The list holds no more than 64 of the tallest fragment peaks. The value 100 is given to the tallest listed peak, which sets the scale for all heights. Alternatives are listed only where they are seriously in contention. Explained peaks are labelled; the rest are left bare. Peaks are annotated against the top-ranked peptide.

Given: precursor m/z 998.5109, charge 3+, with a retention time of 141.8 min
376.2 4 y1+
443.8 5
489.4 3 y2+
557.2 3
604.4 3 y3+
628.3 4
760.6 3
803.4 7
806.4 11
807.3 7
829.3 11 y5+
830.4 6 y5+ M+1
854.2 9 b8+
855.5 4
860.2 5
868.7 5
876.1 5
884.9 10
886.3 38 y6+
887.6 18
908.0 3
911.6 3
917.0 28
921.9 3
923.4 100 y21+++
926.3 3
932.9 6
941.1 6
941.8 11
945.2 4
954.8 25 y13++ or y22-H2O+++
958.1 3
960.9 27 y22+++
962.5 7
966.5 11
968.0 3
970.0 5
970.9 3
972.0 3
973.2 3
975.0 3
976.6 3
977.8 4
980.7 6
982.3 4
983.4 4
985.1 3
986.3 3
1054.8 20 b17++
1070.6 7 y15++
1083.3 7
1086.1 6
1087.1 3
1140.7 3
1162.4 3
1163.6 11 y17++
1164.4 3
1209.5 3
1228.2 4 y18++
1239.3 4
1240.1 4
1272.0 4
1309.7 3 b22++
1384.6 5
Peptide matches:
- [+42.0106]-ALPQSEDAMTGDTDK[+229.1629]YLGPQDLK[+229.1629] | secure
Error: +0.1 ppm
Cleavages seen: 10 of 22
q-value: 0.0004
From protein: Isoform 4 of Ankyrin-3 (ANK3, Q12955-6)
Precursor neutral mass: 2992.511 Da
Order taken from the database: P3-S5, D7-A8, M9-L17, P19-Q20

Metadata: Species: Homo sapiens. Sample details: run type: fraction series; material: hiPSC-derived pancreatic endocrine cells and adult pancreatic islets (mixed in TMT pool); extract: basic pH reversed-phase peptide fraction. Digestion of the proteins employed trypsin. Spectra were recorded on Orbitrap Fusion using CID fragmentation. The fragment scans are low resolution (about ±0.5 m/z).